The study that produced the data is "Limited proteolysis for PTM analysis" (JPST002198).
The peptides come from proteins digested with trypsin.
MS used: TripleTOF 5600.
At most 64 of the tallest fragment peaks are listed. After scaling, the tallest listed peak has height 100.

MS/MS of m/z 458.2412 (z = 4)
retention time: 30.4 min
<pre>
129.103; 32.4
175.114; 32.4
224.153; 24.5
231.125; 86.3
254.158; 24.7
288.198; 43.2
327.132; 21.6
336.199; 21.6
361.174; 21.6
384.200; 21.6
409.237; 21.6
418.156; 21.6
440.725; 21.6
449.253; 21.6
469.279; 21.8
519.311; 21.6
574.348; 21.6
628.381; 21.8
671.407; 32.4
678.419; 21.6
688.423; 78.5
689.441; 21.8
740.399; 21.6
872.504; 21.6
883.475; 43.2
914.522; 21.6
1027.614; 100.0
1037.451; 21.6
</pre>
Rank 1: M(+15.99)ENFKHLPEPFRIR, probability 90%
Theoretical neutral mass: 1828.9407 Da; Precursor mass error: -2.7 ppm; Intensity explained: 43%; Bonds covered: 5 of 13; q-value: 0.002; Protein match: Tryptophanase (tnaA, Q8XB34); Location: 1-14; Organism: Escherichia coli; Measured neutral mass: 1828.936 Da
Peak labels:
* 288.198 = y2
* 688.423 = y5
* 409.237 = y6²⁺
* 914.522 = y7
* 1027.614 = y8
* 574.348 = y4-NH3
* 671.407 = y5-NH3
* 336.199 = y5-NH3²⁺
* 449.253 = y7-NH3²⁺
* 327.132 = b3-CH4SO